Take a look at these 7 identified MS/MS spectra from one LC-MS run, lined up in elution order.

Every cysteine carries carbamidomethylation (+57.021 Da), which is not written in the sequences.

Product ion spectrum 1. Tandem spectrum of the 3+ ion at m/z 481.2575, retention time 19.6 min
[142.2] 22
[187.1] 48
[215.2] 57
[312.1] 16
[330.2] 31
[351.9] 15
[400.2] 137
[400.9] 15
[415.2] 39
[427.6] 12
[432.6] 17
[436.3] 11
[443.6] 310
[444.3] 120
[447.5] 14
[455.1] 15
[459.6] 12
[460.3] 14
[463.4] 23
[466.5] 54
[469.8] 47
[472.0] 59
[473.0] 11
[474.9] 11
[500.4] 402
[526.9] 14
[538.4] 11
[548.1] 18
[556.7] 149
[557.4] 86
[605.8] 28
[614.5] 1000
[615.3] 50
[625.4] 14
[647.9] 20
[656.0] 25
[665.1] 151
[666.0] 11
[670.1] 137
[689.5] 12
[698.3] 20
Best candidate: LTDLLSPGCGRPR
Est. probability: 0.99
Annotated peaks: [(614.5, "y11++"), (500.4, "y9++"), (443.6, "b4 or y8++"), (665.1, "y12++"), (556.7, "b5 or y10++"), (400.2, "y7++"), (330.2, "b3"), (656.0, "y12-H2O++")]

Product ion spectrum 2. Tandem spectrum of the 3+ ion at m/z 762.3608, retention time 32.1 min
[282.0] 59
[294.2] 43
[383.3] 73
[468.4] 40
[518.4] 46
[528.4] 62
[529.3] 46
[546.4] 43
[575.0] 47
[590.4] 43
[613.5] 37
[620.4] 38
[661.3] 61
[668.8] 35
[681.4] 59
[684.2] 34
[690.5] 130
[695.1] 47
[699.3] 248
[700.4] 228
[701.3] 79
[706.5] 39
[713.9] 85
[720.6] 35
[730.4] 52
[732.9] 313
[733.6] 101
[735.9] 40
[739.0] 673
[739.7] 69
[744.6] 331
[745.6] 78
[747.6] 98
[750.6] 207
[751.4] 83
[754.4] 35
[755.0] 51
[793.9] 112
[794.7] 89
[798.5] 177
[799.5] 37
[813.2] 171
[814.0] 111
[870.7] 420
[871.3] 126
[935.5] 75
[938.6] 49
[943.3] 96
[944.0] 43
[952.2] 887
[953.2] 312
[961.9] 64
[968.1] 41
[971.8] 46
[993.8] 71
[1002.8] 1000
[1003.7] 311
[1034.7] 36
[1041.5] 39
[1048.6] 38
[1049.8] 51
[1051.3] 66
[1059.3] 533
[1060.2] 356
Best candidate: APLTYDMDSTAALHVPTHCGK
Est. probability: 0.99
Annotated peaks: [(1002.8, "y18++"), (952.2, "y17++"), (739.0, "y20+++"), (1059.3, "y19++"), (870.7, "y16++"), (744.6, "b14++"), (699.3, "y6"), (798.5, "y7"), (813.2, "y15++"), (793.9, "b15++"), (747.6, "y14++"), (943.3, "y17-H2O++ or y17-NH3++"), (713.9, "b20+++"), (935.5, "y8"), (383.3, "b4"), (661.3, "b6"), (546.4, "b5"), (1041.5, "b19++"), (1048.6, "y9"), (799.5, "y7 isotope")]

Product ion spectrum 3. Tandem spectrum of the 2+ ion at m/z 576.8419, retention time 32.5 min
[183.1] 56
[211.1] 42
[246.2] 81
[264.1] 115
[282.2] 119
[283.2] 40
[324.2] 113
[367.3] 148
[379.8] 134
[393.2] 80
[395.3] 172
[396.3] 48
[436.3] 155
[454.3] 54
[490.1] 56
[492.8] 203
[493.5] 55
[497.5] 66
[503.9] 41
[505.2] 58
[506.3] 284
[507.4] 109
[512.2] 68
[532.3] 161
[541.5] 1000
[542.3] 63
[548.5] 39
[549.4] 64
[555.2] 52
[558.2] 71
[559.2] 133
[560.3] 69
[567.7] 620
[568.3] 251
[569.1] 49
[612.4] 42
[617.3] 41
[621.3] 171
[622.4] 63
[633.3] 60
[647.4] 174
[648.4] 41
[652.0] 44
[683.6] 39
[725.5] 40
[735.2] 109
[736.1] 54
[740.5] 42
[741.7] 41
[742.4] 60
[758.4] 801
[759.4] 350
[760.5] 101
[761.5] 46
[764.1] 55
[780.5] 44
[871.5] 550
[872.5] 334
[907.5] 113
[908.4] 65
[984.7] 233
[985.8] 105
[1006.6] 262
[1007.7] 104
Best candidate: APILHDIFVK
Est. probability: 0.99
Annotated peaks: [(541.5, "y9++"), (758.4, "y6"), (567.7, "parent-H2O++"), (871.5, "y7"), (759.4, "y6 isotope"), (872.5, "y7 isotope"), (506.3, "y4"), (1006.6, "b9"), (984.7, "y8"), (492.8, "y8++"), (647.4, "b6"), (395.3, "b4"), (621.3, "y5"), (532.3, "b5"), (436.3, "y7++"), (367.3, "a4"), (379.8, "y6++"), (282.2, "b3"), (264.1, "b3-H2O"), (324.2, "b6++"), (907.5, "b8"), (507.4, "y4 isotope"), (985.8, "y8 isotope"), (1007.7, "b9 isotope"), (760.5, "b7"), (246.2, "y2"), (393.2, "y3"), (908.4, "b8 isotope"), (622.4, "y5 isotope"), (742.4, "b7-H2O"), (396.3, "b4 isotope"), (761.5, "b7 isotope"), (740.5, "y6-H2O"), (648.4, "b6 isotope")]

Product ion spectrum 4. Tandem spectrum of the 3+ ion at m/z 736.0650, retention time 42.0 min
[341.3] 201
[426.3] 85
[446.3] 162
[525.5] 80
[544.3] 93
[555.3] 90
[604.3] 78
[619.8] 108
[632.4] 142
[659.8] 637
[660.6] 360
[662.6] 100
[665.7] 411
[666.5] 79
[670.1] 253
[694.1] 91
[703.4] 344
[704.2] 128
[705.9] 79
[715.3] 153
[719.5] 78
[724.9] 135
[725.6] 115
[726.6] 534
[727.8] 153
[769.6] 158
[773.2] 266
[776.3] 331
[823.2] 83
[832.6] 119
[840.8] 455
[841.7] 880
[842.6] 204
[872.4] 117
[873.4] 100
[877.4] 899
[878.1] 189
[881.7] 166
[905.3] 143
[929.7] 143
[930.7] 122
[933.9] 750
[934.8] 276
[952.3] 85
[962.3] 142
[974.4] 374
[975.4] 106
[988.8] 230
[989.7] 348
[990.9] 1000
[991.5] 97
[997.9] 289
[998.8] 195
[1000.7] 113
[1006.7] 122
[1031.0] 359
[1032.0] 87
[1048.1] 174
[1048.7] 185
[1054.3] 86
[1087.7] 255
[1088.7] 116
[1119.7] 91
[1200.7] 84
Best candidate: VLQLAHASSVISACHSVWLK
Est. probability: 0.99
Annotated peaks: [(877.4, "y16++"), (841.7, "y15++"), (933.9, "y17++"), (665.7, "y18+++"), (974.4, "b18++"), (703.4, "y19+++"), (997.9, "y18++"), (773.2, "y14++"), (1087.7, "y9"), (341.3, "b3"), (446.3, "y3"), (769.6, "y6"), (715.3, "b7-H2O"), (929.7, "y7"), (632.4, "y5"), (1006.7, "b10"), (1088.7, "y9 isotope"), (1000.7, "y8"), (662.6, "b6"), (544.3, "y9++"), (1119.7, "b11"), (694.1, "y12++"), (1054.3, "y19++"), (426.3, "a4"), (1200.7, "y10"), (525.5, "b5"), (604.3, "b12++"), (719.5, "b14++")]

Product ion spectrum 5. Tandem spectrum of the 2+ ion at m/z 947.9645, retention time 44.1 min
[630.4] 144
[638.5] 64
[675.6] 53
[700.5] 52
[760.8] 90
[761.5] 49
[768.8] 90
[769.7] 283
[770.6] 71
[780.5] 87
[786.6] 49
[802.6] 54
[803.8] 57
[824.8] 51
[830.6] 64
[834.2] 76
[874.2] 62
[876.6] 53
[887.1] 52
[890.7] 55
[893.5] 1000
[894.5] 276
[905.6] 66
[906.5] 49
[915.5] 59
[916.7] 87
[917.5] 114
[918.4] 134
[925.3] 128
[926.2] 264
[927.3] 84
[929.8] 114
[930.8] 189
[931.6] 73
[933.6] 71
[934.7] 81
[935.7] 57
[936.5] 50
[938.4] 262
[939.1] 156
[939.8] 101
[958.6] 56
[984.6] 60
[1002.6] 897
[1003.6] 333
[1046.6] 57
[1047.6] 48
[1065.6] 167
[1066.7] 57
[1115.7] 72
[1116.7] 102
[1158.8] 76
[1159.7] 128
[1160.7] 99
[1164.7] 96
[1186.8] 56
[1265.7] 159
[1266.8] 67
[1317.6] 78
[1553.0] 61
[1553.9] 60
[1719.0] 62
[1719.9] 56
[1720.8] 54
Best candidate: WRTGETVGDIAMQQFR
Est. probability: 0.99
Annotated peaks: [(893.5, "y7"), (1002.6, "b9"), (1003.6, "b9 isotope"), (894.5, "y7 isotope"), (1065.6, "y9"), (1265.7, "y11"), (939.1, "parent-H2O++"), (630.4, "b5"), (1164.7, "y10"), (780.5, "y6"), (1317.6, "b12"), (1115.7, "b10"), (1266.8, "y11 isotope"), (830.6, "b7"), (984.6, "b9-H2O"), (1066.7, "y9 isotope"), (1186.8, "b11"), (802.6, "a7"), (876.6, "y7-NH3")]

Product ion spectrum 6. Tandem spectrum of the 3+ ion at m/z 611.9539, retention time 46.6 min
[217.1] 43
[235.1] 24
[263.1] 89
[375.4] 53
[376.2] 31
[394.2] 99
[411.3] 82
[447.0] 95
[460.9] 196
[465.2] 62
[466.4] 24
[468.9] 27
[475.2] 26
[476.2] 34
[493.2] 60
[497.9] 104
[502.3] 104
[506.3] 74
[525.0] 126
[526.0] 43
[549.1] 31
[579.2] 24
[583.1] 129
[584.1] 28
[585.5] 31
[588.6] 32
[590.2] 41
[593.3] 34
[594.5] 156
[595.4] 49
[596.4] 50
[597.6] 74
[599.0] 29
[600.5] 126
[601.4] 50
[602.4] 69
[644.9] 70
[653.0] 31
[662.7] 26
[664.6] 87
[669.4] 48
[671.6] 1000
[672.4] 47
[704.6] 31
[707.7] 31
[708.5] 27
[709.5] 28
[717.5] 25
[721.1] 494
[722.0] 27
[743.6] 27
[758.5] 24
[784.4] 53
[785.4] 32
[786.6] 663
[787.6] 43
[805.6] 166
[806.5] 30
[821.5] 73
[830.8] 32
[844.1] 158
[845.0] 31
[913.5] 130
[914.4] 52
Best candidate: FDMVMNCLHALPTER
Est. probability: 0.99
Annotated peaks: [(671.6, "y11++"), (786.6, "y13++"), (721.1, "y12++"), (844.1, "y14++"), (525.0, "y13+++"), (502.3, "y4"), (394.2, "b3"), (263.1, "b2"), (493.2, "b4"), (468.9, "y8++")]

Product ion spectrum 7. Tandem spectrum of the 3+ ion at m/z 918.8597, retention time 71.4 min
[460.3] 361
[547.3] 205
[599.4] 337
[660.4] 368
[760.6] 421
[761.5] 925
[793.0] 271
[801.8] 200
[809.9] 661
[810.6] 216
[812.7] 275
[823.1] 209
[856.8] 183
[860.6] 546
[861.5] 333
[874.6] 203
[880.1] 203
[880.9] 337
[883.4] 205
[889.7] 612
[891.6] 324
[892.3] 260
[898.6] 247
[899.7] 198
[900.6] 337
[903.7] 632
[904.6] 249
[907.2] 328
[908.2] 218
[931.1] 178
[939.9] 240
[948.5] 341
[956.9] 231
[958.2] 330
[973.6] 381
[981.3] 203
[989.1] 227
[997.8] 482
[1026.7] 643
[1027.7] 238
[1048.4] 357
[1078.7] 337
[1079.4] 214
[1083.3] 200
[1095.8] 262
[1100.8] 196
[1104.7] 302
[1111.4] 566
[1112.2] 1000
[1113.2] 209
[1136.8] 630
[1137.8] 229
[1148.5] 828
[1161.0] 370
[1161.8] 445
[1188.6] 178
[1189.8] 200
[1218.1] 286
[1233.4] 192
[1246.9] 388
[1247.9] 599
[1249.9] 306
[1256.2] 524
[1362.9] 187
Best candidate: GRTANVPIVGQNGQLLYLVTLSDVVK
Est. probability: 0.90
Annotated peaks: [(761.5, "y7"), (1148.5, "b22++"), (809.9, "b16++"), (1136.8, "y10"), (860.6, "y8"), (997.8, "b19++"), (973.6, "y9"), (660.4, "y6"), (460.3, "y4"), (1048.4, "b20++"), (948.5, "b18++"), (599.4, "b6"), (1078.7, "y20++"), (861.5, "y8 isotope"), (891.6, "b17++"), (1249.9, "y11"), (1104.7, "b21++"), (1095.8, "b21-H2O++"), (1137.8, "y10 isotope"), (547.3, "y5"), (1362.9, "y12")]

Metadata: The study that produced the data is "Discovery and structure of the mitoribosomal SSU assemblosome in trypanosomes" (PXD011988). Species: Trypanosoma brucei brucei TREU927. Sample details: strain: TREU927; material: affinity-purified mitoribosomal small subunit assembly intermediate. The proteins underwent trypsin digestion. Source instrument: LTQ Orbitrap Elite. Fragment tolerance: 0.5 m/z.